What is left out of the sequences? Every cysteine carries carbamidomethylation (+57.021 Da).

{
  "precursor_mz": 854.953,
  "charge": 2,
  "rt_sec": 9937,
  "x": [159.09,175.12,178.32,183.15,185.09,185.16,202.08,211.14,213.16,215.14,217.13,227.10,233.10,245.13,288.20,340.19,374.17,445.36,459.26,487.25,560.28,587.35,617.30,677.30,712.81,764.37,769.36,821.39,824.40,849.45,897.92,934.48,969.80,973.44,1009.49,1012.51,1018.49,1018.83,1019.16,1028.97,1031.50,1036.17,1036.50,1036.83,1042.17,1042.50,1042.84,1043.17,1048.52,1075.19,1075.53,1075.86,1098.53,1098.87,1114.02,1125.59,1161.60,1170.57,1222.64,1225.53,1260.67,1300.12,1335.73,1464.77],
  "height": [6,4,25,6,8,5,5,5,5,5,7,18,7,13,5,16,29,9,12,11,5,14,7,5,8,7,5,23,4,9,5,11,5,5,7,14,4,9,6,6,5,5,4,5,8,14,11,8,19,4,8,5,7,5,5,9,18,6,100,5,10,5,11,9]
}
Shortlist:
- FPELPLYFDLGELR [99%]
Modifications: none
Formula: C83H121N17O22
Monoisotopic mass: 1707.8872 Da
Cleavages seen: 9 of 13
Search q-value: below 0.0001
Observed mass: 1707.891 Da
Order not fixed by the main ion series: F1-P2, F8-D9, L10-E12
Matched peaks:
y1 175.12
a2 217.13
b2 245.13
y2 288.20
internal PEL 340.19
b3 374.17
a4 459.26
b4 487.25
y5 587.35
y7 849.45
y8 1012.51
y9 1125.59
y10 1222.64
y11 1335.73
y12 1464.77

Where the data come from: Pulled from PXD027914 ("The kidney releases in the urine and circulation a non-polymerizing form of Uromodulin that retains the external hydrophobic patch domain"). The sample: organism: Homo sapiens; method: Orbitrap Fusion Lumos, trypsin digest, EThcD. The proteins were cleaved with trypsin. Fragmented using HCD.